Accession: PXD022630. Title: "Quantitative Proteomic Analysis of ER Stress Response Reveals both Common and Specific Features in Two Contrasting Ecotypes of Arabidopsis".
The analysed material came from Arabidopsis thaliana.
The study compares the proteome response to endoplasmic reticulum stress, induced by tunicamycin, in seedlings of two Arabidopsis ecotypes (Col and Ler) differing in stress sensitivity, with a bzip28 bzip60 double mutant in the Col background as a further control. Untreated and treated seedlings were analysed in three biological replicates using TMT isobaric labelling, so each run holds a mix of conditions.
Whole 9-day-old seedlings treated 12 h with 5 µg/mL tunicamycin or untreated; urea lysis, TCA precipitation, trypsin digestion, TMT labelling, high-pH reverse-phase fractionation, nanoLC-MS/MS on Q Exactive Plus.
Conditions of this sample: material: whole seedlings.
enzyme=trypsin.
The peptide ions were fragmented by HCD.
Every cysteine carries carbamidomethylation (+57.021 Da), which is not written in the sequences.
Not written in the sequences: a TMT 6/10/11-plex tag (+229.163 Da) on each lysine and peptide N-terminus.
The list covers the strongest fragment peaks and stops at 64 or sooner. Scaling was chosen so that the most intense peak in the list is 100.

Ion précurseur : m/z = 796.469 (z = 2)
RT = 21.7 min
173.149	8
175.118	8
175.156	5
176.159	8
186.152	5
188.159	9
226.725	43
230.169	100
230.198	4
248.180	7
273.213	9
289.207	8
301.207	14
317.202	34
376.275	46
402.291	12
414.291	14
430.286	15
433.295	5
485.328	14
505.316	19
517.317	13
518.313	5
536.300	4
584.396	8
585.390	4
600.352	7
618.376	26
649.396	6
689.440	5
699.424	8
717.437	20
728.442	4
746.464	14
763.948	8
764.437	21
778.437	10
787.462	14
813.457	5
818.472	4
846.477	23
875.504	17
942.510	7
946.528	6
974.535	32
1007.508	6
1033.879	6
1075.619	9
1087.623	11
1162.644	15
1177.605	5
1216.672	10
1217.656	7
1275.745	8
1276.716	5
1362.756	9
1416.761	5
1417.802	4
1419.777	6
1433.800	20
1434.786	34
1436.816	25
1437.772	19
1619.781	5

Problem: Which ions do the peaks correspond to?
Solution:
- 376.28: y1 +K
- 505.32: y2 +E
- 746.46: y4 +QI
- 875.50: y5 +E
- 1075.62: y7 +TV
- 1162.64: y8 +S
- 1275.75: y9 +I
- 317.20: b1 +S
- 430.29: b2 +I
- 517.32: b3 +S
- 618.38: b4 +T
- 717.44: b5 +V
- 846.48: b6 +E
- 974.54: b7 +Q
- 1087.62: b8 +I
- 1216.67: b9 +E
- 728.44: y4-H2O
- 600.35: b4-H2O
- 699.42: b5-H2O
- 289.21: a1
- 402.29: a2
- 689.44: a5
- 818.47: a6
- 946.53: a7
- 787.46: parent-H2O 2+
- 230.17: cleaved tag
- 518.31: b3 iso1
- 1217.66: b9 iso1

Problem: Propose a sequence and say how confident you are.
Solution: SISTVEQIEK - 99%

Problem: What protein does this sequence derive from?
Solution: Serine/threonine-protein phosphatase BSL1 (BSL1, Q8L7U5), residues 709 to 718; it is shared, with other genes numbering 2.